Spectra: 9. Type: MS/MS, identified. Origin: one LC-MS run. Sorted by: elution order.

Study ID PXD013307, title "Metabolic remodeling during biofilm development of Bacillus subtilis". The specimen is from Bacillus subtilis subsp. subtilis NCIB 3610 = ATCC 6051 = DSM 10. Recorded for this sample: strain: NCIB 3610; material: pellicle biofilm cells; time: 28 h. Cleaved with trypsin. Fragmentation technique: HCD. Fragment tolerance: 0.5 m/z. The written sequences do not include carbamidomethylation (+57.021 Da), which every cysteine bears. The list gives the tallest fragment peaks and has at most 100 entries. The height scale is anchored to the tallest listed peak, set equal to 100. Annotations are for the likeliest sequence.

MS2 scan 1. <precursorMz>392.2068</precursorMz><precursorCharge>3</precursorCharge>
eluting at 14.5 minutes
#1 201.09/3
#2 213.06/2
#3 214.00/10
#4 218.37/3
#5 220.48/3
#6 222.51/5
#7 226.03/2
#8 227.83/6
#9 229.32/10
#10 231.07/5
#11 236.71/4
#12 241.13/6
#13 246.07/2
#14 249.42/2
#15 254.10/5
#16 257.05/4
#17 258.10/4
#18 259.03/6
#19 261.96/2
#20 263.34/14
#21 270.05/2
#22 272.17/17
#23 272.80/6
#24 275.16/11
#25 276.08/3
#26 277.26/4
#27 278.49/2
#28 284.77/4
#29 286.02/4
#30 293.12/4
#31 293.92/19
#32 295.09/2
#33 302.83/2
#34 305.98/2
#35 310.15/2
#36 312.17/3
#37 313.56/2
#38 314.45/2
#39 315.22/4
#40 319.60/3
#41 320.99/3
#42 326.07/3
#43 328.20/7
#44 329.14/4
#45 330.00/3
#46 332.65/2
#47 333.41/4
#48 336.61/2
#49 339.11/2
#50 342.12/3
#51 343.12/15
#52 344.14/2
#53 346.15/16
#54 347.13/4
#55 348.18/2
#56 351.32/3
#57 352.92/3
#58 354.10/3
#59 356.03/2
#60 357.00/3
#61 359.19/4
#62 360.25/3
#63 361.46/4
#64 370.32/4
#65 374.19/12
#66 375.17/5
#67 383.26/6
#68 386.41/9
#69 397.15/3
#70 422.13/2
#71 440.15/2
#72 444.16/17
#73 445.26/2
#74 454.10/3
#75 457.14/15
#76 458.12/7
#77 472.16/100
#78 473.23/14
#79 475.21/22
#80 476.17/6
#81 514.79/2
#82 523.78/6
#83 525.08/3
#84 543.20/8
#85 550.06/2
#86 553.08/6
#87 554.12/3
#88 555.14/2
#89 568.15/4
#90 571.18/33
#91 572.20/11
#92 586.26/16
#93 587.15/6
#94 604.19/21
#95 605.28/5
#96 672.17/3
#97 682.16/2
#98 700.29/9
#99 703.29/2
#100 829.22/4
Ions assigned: 275.16 -> y2 +KK; 346.15 -> y3 +A; 475.21 -> y4 +E; 604.19 -> y5 +E; 703.29 -> y6 +V; 214.00 -> b2 +GR; 343.12 -> b3 +E; 472.16 -> b4 +E; 571.18 -> b5 +V; 700.29 -> b6 +E; 829.22 -> b7 +E; 457.14 -> y4-H2O; 586.26 -> y5-H2O; 444.16 -> a4; 386.41 -> precursor-H2O³⁺; 473.23 -> b4+i; 476.17 -> y4+i; 572.20 -> b5+i; 587.15 -> y5-H2O+i; 605.28 -> y5+i
Likeliest peptide: GREEVEEAKK
ID confidence: 99%
Elemental formula: C48H83N15O19
Stretches of unproven order: G1-R2

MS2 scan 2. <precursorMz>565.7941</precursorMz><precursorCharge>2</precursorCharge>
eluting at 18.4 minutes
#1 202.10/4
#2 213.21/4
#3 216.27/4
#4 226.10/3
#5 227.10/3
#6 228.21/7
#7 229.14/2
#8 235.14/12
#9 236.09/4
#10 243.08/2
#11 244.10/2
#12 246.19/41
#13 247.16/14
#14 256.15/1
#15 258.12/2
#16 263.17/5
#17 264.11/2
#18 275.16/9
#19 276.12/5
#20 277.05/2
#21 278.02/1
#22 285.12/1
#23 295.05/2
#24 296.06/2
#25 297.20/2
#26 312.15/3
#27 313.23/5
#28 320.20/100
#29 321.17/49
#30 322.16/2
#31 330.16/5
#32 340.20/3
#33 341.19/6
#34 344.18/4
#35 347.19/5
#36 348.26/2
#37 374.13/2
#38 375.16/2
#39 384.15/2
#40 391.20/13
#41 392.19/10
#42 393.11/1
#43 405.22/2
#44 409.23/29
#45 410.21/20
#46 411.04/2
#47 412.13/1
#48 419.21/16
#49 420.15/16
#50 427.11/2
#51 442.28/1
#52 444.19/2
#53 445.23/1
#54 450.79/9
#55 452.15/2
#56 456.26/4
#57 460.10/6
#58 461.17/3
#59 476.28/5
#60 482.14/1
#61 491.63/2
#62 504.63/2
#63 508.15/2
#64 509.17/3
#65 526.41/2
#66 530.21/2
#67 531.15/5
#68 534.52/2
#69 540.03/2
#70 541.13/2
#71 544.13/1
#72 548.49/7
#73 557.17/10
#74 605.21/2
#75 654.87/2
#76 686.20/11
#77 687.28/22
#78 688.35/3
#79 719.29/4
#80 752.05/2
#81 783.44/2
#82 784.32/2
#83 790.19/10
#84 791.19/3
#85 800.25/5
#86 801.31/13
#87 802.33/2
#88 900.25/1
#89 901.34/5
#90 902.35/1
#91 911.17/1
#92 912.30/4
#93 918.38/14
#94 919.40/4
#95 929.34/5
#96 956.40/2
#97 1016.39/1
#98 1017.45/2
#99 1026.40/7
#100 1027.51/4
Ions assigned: 405.22 -> y3 +TER; 476.28 -> y4 +A; 719.29 -> y6 +NE; 790.19 -> y7 +A; 918.38 -> y8 +Q; 213.21 -> b2 +IV; 341.19 -> b3 +Q; 956.40 -> b9; 901.34 -> y8-NH3; 450.79 -> y8-H2O²⁺; 313.23 -> a3; 791.19 -> y7+i; 902.35 -> y8-NH3+i; 919.40 -> y8+i
Likeliest peptide: IVQANEATER
ID confidence: 90%
Elemental formula: C46H79N15O18
Stretches of unproven order: I1-V2, N5-E6, T8-E9

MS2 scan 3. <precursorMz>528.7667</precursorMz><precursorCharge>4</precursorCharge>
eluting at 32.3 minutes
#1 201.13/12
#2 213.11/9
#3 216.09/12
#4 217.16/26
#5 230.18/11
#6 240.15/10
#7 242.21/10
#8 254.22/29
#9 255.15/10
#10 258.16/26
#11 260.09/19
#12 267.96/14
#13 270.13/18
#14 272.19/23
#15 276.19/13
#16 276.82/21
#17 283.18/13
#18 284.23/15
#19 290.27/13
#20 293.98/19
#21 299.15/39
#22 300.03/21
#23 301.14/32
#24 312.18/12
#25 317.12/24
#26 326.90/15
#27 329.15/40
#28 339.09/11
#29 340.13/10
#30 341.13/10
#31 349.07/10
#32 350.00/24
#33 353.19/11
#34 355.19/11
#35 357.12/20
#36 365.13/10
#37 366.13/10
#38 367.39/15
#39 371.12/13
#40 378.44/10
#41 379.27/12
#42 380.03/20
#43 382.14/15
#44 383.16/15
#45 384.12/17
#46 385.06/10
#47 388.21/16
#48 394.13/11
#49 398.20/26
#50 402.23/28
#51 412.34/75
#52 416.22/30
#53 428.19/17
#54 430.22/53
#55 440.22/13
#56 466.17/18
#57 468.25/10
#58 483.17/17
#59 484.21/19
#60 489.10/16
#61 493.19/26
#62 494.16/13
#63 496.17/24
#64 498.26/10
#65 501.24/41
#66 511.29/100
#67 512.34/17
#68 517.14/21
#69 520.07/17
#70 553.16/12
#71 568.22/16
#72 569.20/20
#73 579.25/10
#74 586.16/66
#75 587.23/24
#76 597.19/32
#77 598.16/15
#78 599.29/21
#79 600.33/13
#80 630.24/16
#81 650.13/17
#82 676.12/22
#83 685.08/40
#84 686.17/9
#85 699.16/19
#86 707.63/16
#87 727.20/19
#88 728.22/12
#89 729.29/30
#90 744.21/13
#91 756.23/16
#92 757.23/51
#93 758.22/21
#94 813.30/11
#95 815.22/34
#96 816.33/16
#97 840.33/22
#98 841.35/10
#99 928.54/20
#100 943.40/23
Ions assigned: 388.21 -> y3 +VNR; 489.10 -> y4 +T; 586.16 -> y5 +P; 813.30 -> y7 +NI; 685.08 -> y12²⁺; 382.14 -> b3 +RPQ; 496.17 -> b4 +N; 597.19 -> b5 +T; 299.15 -> b5²⁺; 744.21 -> b6 +F; 815.22 -> b7 +A; 587.23 -> y5+i; 598.16 -> b5+i; 816.33 -> b7+i
Likeliest peptide: RPQNTFATMDHNIPTVNR
ID confidence: 99%
Elemental formula: C89H142N30O28S
Stretches of unproven order: R1-Q3, T8-H11, N12-I13, V16-R18

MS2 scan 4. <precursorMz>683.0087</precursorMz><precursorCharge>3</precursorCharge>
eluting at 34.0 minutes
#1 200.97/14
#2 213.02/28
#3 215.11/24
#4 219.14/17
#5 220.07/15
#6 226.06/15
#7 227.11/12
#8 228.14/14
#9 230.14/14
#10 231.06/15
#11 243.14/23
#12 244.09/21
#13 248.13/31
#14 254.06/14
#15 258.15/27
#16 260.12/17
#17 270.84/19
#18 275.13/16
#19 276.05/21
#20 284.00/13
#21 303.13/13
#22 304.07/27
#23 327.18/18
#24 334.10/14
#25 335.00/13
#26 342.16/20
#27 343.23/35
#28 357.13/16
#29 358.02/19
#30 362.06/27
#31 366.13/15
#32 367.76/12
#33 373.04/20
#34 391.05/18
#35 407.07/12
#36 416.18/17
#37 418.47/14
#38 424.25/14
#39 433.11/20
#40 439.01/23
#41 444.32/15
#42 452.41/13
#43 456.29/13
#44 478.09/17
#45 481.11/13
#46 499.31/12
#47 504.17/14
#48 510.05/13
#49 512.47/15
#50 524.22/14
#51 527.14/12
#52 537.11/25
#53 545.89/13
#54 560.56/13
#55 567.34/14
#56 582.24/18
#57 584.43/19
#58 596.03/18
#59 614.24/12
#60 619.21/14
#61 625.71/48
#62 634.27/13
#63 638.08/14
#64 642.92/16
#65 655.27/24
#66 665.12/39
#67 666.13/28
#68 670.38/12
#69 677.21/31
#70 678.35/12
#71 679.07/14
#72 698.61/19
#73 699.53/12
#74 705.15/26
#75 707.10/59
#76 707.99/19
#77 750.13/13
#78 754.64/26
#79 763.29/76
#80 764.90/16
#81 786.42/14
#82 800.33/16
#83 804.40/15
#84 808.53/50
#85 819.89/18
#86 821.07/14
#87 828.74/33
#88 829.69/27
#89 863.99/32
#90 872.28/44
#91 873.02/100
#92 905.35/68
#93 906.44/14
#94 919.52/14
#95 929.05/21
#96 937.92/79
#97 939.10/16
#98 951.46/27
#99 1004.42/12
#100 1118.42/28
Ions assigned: 524.22 -> y4; 707.10 -> y12²⁺; 763.29 -> y13²⁺ +I; 828.74 -> y14²⁺ +M; 872.28 -> y15²⁺ +S; 937.92 -> y16²⁺ +M; 625.71 -> y16³⁺; 304.07 -> b3 +GDM; 391.05 -> b4 +S; 504.17 -> b5-H2O; 276.05 -> y2 or a3; 677.21 -> precursor-H2O³⁺
Likeliest peptide: GDMSMIGPRPERPVFTEK
ID confidence: 99%
Elemental formula: C88H143N25O27S2
Stretches of unproven order: G1-D2, G7-V14, F15-K18

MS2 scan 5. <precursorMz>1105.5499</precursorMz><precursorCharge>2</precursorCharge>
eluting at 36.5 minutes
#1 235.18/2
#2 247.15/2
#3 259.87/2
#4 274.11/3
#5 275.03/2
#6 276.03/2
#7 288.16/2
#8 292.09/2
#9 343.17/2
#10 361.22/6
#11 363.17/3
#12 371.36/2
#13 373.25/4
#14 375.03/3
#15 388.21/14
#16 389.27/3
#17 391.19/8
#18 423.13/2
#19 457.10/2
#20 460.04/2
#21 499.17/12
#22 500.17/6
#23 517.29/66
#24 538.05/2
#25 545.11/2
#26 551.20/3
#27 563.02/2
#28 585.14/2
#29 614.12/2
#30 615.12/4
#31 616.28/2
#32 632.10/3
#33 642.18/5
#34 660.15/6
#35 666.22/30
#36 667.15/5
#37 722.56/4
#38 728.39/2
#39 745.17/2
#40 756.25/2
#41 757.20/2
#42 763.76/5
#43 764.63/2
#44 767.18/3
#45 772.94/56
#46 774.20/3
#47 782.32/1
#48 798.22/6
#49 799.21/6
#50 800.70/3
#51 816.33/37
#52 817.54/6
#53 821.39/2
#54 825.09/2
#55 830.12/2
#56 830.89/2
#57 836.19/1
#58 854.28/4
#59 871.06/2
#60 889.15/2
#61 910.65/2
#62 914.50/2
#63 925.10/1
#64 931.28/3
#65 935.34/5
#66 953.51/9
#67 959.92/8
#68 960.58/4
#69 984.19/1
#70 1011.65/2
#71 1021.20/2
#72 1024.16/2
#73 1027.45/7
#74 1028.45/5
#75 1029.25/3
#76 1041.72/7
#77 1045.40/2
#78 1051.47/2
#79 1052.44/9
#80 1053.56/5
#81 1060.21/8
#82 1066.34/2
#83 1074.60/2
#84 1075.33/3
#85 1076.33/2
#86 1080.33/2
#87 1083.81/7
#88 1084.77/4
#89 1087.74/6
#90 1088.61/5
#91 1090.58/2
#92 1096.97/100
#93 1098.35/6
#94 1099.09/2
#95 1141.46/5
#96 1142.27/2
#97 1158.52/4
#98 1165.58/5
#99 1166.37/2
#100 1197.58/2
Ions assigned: 388.21 -> y3 +GRR; 517.29 -> y4 +E; 816.33 -> y7 +ALD; 1045.40 -> y9 +ND; 1158.52 -> y10 +L; 772.94 -> y14²⁺; 959.92 -> y17²⁺ +VCD; 292.09 -> b2 +KY; 391.19 -> b3 +V; 551.20 -> b4 +C; 666.22 -> b5 +D; 854.28 -> b7 +TS; 953.51 -> b8 +V; 1052.44 -> b9 +V; 1165.58 -> b10 +L; 499.17 -> y4-H2O; 1027.45 -> y9-H2O; 274.11 -> b2-H2O; 373.25 -> b3-H2O; 935.34 -> b8-H2O; 363.17 -> a3; 1096.97 -> precursor-H2O²⁺; 389.27 -> y3+i; 667.15 -> b5+i; 1053.56 -> b9+i
Likeliest peptide: KYVCDTSVVLNDALDEGRR
ID confidence: 99%
Elemental formula: C92H152N28O33S
Stretches of unproven order: K1-Y2, T6-S7, N11-D12, A13-D15, G17-R19

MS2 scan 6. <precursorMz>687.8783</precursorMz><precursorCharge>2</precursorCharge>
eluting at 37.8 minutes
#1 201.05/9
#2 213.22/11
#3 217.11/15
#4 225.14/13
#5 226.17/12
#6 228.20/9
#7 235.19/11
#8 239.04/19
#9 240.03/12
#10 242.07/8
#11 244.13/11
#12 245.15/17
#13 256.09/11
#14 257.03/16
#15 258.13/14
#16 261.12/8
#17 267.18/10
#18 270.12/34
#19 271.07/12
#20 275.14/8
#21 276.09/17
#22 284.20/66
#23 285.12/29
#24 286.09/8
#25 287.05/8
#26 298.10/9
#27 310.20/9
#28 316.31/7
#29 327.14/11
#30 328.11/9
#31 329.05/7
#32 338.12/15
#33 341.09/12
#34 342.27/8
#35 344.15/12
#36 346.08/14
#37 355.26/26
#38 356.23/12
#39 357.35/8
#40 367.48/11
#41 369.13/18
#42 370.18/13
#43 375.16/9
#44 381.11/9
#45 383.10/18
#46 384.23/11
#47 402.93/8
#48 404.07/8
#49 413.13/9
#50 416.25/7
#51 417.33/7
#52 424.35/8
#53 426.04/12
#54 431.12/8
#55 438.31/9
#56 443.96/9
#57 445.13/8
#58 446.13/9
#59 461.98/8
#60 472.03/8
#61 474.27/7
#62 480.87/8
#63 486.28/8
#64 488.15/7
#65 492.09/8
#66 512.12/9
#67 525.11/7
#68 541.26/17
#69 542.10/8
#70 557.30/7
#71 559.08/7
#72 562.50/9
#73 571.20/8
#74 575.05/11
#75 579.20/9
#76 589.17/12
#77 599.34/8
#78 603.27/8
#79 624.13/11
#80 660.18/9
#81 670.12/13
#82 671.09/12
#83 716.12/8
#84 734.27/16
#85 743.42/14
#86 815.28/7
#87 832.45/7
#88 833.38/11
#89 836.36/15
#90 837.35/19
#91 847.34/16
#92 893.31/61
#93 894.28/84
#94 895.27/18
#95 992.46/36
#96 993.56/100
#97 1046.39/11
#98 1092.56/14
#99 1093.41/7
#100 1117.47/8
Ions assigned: 431.12 -> y3 +QQR; 836.36 -> y7; 893.31 -> y8 +G; 992.46 -> y9 +V; 284.20 -> b3 +IGL; 383.10 -> b4 +V; 256.09 -> a3; 355.26 -> a4
Likeliest peptide: IGLVVGGSNFQQR
ID confidence: 90%
Elemental formula: C60H99N19O18
Stretches of unproven order: I1-L3, G7-F10, Q11-R13

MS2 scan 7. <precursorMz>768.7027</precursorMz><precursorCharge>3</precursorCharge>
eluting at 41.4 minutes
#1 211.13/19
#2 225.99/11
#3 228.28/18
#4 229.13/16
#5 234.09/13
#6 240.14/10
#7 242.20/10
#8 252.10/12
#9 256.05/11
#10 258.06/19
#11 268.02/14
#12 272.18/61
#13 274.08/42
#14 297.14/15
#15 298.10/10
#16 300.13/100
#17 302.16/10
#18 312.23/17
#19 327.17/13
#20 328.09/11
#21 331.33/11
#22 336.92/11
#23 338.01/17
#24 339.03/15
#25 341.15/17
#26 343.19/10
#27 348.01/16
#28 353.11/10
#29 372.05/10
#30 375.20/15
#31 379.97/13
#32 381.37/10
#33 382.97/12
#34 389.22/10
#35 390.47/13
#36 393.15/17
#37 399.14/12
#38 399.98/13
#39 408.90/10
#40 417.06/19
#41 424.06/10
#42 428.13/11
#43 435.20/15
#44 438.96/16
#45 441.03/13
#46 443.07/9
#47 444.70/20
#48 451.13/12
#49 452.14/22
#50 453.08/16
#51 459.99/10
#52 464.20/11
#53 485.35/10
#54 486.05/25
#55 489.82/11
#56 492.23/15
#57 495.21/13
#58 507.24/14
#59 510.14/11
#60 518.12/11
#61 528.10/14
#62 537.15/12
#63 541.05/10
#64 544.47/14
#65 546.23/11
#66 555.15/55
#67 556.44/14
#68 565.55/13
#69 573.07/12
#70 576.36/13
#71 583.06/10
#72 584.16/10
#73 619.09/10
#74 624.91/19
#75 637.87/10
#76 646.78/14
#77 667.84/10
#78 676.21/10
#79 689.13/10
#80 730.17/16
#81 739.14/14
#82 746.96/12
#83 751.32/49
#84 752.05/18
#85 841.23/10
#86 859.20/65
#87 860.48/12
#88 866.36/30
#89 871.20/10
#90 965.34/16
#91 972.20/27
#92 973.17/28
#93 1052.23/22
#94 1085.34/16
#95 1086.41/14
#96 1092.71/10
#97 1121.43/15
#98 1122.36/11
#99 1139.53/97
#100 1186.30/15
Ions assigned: 274.08 -> y2 +VR; 375.20 -> y3 +T; 576.36 -> y10²⁺; 624.91 -> y11²⁺ +P; 228.28 -> b2 +VQ
Likeliest peptide: VQAGTSWNVIPDQAEM[Oxidation]EGTVR
ID confidence: 85%
Also possible: other (confidence 15%)
Elemental formula: C97H154N28O35S
Stretches of unproven order: V1-Q2, A3-I10, D12-G18, V20-R21

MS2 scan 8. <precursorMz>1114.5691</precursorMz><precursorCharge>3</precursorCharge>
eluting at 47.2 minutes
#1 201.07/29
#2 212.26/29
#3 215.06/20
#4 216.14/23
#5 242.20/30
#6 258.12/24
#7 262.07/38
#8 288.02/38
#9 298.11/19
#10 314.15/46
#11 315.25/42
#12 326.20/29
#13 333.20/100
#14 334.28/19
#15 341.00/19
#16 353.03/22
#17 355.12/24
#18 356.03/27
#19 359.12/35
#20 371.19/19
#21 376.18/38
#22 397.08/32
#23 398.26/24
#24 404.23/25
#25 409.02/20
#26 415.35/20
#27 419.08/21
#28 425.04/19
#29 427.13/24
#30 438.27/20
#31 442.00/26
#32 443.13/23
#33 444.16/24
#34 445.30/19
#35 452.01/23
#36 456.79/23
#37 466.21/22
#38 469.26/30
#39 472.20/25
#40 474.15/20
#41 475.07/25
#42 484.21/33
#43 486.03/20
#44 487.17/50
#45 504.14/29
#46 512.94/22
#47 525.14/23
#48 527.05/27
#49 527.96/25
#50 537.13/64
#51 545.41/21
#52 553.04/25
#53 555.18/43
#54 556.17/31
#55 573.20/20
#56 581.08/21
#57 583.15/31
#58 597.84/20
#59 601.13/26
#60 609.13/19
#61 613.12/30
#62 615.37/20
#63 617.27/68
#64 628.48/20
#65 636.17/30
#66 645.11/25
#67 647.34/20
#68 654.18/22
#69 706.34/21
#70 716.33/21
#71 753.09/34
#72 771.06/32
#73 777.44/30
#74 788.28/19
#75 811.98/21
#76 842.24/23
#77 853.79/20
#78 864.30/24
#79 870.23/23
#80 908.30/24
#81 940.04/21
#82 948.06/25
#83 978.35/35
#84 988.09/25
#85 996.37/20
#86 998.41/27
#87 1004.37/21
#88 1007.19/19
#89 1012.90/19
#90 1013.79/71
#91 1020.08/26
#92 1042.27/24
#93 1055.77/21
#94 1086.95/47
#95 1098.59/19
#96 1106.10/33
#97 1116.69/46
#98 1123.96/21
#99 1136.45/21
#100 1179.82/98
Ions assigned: 262.07 -> y2 +DK; 376.18 -> y3 +N; 504.14 -> y4 +Q; 617.27 -> y5 +L; 716.33 -> y6 +V; 628.48 -> y12²⁺; 978.35 -> y19²⁺; 1086.95 -> y21²⁺ +CG; 1179.82 -> y23²⁺ +SV; 201.07 -> b2 +AE; 258.12 -> b3 +G; 359.12 -> b4 +T; 573.20 -> b6 +TL; 487.17 -> y4-NH3; 555.18 -> b6-H2O
Likeliest peptide: AEGTTLVVVNSVCGCAAGLARPAATQAVLQNDK
ID confidence: 99%
Elemental formula: C139H237N43O48S2
Stretches of unproven order: A1-E2, T5-L6, V7-N10, S11-V12, C13-G14, C15-R21, P22-A27, D32-K33

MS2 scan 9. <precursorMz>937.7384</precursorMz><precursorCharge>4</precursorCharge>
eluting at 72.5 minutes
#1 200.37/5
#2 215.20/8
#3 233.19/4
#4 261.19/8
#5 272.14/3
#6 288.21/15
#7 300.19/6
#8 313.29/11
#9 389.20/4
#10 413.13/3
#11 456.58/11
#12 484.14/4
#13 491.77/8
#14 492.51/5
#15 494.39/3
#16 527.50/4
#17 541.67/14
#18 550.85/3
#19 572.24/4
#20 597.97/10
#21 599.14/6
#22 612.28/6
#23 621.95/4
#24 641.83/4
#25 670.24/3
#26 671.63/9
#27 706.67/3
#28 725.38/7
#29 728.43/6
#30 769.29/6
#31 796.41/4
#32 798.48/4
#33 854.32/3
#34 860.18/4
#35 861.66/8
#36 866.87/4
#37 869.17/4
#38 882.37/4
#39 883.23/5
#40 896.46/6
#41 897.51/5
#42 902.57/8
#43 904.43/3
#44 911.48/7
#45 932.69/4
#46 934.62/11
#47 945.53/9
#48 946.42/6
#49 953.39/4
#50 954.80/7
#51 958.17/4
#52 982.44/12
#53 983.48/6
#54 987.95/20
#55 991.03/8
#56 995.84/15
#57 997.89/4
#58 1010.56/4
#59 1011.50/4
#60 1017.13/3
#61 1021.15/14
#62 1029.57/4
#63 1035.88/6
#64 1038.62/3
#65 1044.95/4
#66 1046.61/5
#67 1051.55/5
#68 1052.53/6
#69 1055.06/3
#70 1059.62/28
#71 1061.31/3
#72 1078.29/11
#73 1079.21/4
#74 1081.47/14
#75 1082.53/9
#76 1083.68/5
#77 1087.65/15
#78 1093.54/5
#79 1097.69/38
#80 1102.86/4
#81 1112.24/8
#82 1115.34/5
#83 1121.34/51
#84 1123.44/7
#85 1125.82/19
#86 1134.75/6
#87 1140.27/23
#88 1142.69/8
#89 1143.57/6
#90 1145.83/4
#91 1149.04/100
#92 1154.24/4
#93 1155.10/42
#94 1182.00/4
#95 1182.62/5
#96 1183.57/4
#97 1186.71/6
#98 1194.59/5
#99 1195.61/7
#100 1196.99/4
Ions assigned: 288.21 -> y3 +LGV; 389.20 -> y4 +T; 1097.69 -> y22²⁺; 313.29 -> b3 +LAK; 612.28 -> b6 +PSD; 725.38 -> b7 +I; 796.41 -> b8 +A; 911.48 -> b9 +D; 456.58 -> b9²⁺; 982.44 -> b10 +A; 1081.47 -> b11 +V; 541.67 -> b11²⁺; 1194.59 -> b12 +L; 597.97 -> b12²⁺; 671.63 -> b13²⁺ +F; 983.48 -> b10+i; 1082.53 -> b11+i
Likeliest peptide: LAKPSDIADAVLFLVSGQAGHITMHNLCVDGGATLGV
ID confidence: 99%
Elemental formula: C164H267N45O51S2
Stretches of unproven order: L1-K3, P4-D6, L14-V15, S16-A33, L35-V37